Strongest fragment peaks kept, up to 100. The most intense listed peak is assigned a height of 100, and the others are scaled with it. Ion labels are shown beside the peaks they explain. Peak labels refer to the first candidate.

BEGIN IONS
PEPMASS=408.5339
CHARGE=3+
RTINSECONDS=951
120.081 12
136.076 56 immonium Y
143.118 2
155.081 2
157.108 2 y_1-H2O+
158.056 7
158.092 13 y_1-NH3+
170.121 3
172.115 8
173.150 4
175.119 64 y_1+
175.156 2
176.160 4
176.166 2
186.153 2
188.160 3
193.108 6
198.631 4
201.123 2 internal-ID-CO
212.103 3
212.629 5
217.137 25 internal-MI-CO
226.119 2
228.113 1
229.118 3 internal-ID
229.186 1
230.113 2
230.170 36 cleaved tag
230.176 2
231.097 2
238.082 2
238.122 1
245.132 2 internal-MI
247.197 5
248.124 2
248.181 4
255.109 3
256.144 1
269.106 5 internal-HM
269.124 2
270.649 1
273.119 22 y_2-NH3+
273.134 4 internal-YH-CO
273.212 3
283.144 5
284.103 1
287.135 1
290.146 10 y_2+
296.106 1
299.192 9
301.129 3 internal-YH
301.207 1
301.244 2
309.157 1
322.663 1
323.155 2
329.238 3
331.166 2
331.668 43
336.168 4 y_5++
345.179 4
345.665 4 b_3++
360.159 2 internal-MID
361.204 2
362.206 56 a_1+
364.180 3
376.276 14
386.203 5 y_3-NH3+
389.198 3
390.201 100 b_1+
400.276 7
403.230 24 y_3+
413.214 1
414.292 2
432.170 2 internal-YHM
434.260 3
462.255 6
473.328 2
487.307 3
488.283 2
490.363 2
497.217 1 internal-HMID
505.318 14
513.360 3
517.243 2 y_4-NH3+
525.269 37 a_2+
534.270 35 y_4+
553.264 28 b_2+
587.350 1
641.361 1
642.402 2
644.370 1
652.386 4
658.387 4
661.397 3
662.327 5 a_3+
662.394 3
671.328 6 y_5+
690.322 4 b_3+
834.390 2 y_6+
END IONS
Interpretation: (tmt)-C(cam)YHMIDR
Confidence: high, 99%
PTMs: a TMT 6/10/11-plex tag on the N-terminus and carbamidomethylation on C1
Molecular formula: C49[13C]4H83N14[15N]O14S2
Theoretical neutral mass: 1222.5790 Da
Precursor error: +0.7 ppm
Bond coverage: 6 of 6
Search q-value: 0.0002
From protein: Caytaxin (Atcay, Q1M168)
Neutral mass: 1222.580 Da

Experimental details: In terms of species, the sample is from Rattus norvegicus. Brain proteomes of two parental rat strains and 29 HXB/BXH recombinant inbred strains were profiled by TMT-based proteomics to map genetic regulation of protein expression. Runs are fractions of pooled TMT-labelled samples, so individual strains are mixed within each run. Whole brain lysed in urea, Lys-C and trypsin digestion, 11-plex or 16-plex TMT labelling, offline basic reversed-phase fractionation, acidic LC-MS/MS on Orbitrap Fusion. Conditions of this sample: material: whole brain. Digestion enzyme: trypsin. The fragmentation method was HCD, and the measurements were made on Orbitrap Fusion.